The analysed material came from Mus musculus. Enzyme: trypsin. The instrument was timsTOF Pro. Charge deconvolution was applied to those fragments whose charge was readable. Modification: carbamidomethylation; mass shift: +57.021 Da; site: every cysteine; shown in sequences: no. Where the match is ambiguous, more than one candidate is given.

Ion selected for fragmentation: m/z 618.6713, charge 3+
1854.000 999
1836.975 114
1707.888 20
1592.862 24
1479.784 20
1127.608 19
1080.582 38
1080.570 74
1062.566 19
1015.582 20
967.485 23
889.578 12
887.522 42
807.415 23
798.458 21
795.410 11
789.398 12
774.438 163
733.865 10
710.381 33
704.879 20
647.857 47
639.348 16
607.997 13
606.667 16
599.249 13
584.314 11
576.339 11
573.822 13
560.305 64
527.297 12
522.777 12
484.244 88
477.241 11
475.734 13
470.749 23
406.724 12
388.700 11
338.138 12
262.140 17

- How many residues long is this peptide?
  16 residues in total.

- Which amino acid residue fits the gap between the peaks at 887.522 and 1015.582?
  The two peaks differ by 128.060; this matches glutamine (Q), residue mass 128.059.

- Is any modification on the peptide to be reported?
  Yes, this peptide carries hydroxyisobutyrylation on K11.

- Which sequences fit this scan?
  KLGGPQEEQIK[+86.0368]NAIDK
Probability correct: 90%

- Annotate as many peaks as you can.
  262.140 is y2, 475.734 is b9-NH3^2+, 484.244 is b9^2+, 560.305 is y5, 639.348 is b11-NH3^2+, 647.857 is b11^2+, 704.879 is b12^2+, 710.381 is b7, 774.438 is y6, 887.522 is y7, 967.485 is b9, 1015.582 is y8, 1062.566 is b10-H2O, 1080.570 is b10, 1127.608 is y9-NH3, 1479.784 is b13, 1592.862 is b14, 1707.888 is b15, 1854.000 is prec

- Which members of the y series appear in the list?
  y2, y5, y6, y7 and y8.

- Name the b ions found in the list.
  b7, b9, b10, b11, b12, b13, b14 and b15.

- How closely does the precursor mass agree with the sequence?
  The theoretical m/z is 618.6704, which gives an error of +1.4 ppm.